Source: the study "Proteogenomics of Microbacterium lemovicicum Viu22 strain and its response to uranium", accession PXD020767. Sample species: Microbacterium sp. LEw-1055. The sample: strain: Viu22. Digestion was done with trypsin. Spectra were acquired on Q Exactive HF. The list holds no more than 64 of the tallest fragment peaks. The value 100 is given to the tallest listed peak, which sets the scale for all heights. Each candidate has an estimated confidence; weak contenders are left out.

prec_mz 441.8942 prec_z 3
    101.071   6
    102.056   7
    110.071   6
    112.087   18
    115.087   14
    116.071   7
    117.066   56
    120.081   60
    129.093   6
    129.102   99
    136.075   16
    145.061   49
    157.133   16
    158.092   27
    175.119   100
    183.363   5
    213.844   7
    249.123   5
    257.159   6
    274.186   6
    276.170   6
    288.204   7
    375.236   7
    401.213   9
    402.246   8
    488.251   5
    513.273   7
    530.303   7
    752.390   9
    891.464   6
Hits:
- SGDGVRETFTVR (90%)
PTMs: none
Formula: C55H90N18O20
Monoisotopic mass: 1322.6579 Da
Matched intensity: 61%
Observed mass: 1322.661 Da
Residues whose order the peaks leave open: S1-G2, D3-R6, E7-F9
Matched peaks:
175.12: y1
120.08: imm F
117.07: a2
145.06: b2
158.09: y1-NH3
112.09: imm R-NH3
752.39: y6
375.24: y3
102.06: imm E
257.16: y2-NH3
274.19: y2
891.46: y7-NH3
249.12: internal TF